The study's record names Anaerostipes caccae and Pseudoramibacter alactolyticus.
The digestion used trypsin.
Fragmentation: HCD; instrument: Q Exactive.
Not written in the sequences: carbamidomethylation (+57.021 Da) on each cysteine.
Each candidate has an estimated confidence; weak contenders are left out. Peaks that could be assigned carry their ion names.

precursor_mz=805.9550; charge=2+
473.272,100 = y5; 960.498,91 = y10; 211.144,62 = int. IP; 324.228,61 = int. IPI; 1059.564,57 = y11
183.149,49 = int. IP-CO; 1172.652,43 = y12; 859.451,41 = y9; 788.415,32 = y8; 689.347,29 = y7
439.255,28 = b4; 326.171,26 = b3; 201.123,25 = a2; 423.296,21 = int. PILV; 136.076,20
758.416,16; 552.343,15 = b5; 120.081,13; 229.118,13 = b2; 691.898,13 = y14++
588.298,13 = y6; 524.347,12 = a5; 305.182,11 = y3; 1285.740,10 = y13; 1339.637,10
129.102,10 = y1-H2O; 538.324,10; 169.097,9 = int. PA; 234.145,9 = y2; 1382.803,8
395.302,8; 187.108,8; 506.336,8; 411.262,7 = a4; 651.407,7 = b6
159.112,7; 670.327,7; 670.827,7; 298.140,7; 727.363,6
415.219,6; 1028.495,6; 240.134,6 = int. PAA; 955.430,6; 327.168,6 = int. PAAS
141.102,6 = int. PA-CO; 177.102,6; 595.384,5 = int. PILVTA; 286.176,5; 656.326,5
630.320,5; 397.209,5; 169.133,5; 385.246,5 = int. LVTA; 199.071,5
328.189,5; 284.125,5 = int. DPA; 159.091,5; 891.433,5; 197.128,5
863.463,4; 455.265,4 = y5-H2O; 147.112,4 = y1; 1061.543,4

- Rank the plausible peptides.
  DIPILVTAVTDPAASK
Confidence in the match: high